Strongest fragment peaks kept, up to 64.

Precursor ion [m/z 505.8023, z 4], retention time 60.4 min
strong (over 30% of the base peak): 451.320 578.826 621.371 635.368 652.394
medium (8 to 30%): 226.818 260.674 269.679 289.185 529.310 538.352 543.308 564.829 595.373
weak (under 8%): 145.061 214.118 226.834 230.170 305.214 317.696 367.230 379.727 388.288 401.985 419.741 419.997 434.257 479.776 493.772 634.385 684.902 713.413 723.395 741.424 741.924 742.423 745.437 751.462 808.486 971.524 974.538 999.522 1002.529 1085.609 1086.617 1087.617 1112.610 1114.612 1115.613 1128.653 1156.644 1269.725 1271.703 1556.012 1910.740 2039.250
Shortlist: {"[+304.2071]-EPARPMVAIVGGSK[+304.2071]": "almost certain, 99%"}
Modifications: a TMTpro tag on the N-terminus and a TMTpro tag on K14
Formula: C77[13C]14H156N20[15N]4O24S
Calculated monoisotopic mass: 2019.1796 Da
Mass error: +0.2 ppm
Backbone bonds with an ion: 10 of 13
Order not shown by the fragments: P2-R4, P5-M6
Fragment annotation: 145.061 GS internal; 214.118 VGG internal; 260.674 y2-H2O++; 269.679 y2++; 289.185 y3-H2O++; 305.214 whole tag; 317.696 y4-H2O++; 367.230 y5-H2O++; 379.727 b4++; 419.741 b5-NH3++; 434.257 b1; 451.320 y1; 493.772 b6++; 538.352 y2; 543.308 b7++; 578.826 b8++; 595.373 y3; 634.385 y4-H2O; 635.368 b9++; 652.394 y4; 684.902 b10++; 713.413 b11++; 741.424 b4-NH3; 741.924 b12++; 742.423 b12++ isotope; 751.462 y5; 1085.609 b7; 1128.653 a8; 1156.644 b8; 1269.725 b9

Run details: The enzyme used for digestion was trypsin. These spectra were measured on Orbitrap Fusion Lumos.